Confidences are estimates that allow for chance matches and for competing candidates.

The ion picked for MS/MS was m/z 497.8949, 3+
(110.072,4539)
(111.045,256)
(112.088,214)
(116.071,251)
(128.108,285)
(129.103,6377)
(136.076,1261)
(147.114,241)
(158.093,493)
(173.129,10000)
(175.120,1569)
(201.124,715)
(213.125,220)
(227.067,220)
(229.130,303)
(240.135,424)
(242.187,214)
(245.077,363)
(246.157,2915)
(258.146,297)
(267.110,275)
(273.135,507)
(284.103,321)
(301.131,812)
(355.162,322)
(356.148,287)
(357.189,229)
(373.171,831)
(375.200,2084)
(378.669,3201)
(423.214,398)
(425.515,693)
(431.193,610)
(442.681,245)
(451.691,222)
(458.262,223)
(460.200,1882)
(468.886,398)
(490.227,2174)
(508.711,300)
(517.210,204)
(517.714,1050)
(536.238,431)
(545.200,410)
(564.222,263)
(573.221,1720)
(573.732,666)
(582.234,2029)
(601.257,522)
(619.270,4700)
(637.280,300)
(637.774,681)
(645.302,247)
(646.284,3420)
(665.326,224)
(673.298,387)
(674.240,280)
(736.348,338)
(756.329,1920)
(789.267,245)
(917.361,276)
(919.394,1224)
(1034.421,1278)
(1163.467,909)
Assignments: 175.12: y(1), 246.16: y(2), 375.20: y(3), 490.23: y(4), 619.27: y(5), 756.33: y(6), 378.67: y(6)++, 919.39: y(7), 460.20: y(7)++, 1034.42: y(8), 517.71: y(8)++, 1163.47: y(9), 582.23: y(9)++, 646.28: y(10)++, 431.19: y(10)+++, 468.89: y(11)+++, 201.12: b(2), 458.26: b(4), 736.35: b(6), 158.09: y(1)-NH3, 229.13: y(2)-NH3, 357.19: y(3)-H2O, 601.26: y(5)-H2O, 301.13: y(5)-H2O++, 451.69: y(7)-NH3++, 508.71: y(8)-H2O++, 637.28: y(10)-H2O++, 637.77: y(10)-NH3++, 173.13: a(2), 227.07: ED-H2O internal, 240.14: KE-H2O internal, 242.19: LK internal, 245.08: ED internal, 258.15: KE internal, 267.11: HE internal, 355.16: KED-H2O internal, 373.17: KED internal, 536.24: KEDY internal, 545.20: EDYH internal, 110.07: imm(H), 112.09: imm(R-NH3), 136.08: imm(Y)
Plausible peptides:
#1 SLKEDYHEDEAR - 99%
Source protein: Uncharacterized protein (FUG_LOCUS35239, A0A2H3FKN1)
Measured neutral mass: 1490.663 Da
Stretches of unproven order: none

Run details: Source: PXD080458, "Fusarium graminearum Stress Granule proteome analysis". Species of origin: Fusarium graminearum. Proteolysis was carried out with trypsin. The experiment used Q Exactive as its mass spectrometer.